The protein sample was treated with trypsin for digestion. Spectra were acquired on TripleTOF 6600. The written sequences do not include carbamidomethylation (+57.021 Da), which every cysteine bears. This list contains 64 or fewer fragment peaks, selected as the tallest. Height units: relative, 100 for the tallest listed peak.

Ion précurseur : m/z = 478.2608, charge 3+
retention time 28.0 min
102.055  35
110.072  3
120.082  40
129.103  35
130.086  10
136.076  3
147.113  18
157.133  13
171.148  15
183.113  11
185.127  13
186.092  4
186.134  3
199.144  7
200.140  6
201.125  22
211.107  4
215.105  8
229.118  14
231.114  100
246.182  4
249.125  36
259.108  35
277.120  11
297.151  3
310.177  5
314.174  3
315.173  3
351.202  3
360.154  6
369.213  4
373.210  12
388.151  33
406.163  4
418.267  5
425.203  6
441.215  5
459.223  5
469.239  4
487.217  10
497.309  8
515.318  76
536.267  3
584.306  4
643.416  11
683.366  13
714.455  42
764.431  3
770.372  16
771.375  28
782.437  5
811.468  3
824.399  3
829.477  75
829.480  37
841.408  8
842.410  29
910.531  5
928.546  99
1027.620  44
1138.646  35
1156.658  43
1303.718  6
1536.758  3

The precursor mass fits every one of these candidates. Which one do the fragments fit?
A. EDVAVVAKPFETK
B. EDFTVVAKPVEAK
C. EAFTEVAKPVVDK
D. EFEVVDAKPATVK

Candidate D: EFEVVDAKPATVK.

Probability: 99%
Peak assignments: y1 147.113; y2 246.182; y4 418.267; y5 515.318; y6 643.416; y7 714.455; y8 829.477; y9 928.546; y10 1027.620; y11 1156.658; y12 1303.718; b2 277.120; b3 406.163; y1-H2O 129.103; y1-NH3 130.086; y4-NH3²⁺ 201.125; y5-H2O 497.309; y8-H2O 811.468; y9-H2O 910.531; y11-H2O 1138.646; b2-H2O 259.108; b3-H2O 388.151; b4-H2O 487.217; a1 102.055; a2 249.125; int VV-CO 171.148; int VV 199.144; int AK 200.140; int EV-H2O 211.107; int VD 215.105; int EV 229.118; int VVD 314.174; int PATV 369.213; immonium F 120.082